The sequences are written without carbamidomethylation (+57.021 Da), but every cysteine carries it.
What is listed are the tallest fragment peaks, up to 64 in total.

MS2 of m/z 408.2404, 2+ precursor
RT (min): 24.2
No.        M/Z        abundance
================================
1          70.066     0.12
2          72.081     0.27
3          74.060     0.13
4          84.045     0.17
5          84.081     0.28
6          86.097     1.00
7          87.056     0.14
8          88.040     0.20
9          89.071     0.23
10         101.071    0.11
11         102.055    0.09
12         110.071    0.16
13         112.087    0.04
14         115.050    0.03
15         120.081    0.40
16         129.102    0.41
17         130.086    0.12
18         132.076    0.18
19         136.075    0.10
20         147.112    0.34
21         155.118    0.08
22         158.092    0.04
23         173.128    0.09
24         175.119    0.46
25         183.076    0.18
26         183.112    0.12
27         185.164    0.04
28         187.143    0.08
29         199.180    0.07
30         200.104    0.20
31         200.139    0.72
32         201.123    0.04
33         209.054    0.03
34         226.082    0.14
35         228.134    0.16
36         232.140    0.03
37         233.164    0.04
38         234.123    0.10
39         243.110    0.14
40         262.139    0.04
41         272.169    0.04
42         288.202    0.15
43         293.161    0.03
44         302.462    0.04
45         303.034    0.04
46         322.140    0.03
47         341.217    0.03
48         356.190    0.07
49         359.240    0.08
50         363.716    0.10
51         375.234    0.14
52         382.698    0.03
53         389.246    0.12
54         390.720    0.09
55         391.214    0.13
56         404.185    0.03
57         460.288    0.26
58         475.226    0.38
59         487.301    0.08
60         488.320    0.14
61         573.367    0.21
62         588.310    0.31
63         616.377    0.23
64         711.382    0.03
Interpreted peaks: 74.06 (imm. T), 84.05 (imm. Q-NH3), 86.10 (imm. L/I), 87.06 (a1), 101.07 (imm. Q), 112.09 (imm. R-NH3), 158.09 (y1-NH3), 175.12 (y1), 226.08 (b2-NH3), 243.11 (b2), 288.20 (y2), 356.19 (b3), 389.25 (y3), 460.29 (y4), 573.37 (y5)
Leading candidate: NQLATIR
Estimated confidence: high
Alternative assignments: none found
Modifications: none | Formula: C34H62N12O11 | Theoretical neutral mass: 814.4661 Da | Explained intensity: 31% | Bond coverage: 5 of 6 | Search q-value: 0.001 | Taxon: Nasonia vitripennis | Residues the ladder does not order: N1-Q2

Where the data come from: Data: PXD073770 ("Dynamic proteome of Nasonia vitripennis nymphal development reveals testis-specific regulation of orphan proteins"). The biological source of the sample is Nasonia vitripennis. Digest: trypsin. Analysis was carried out on Q Exactive HF.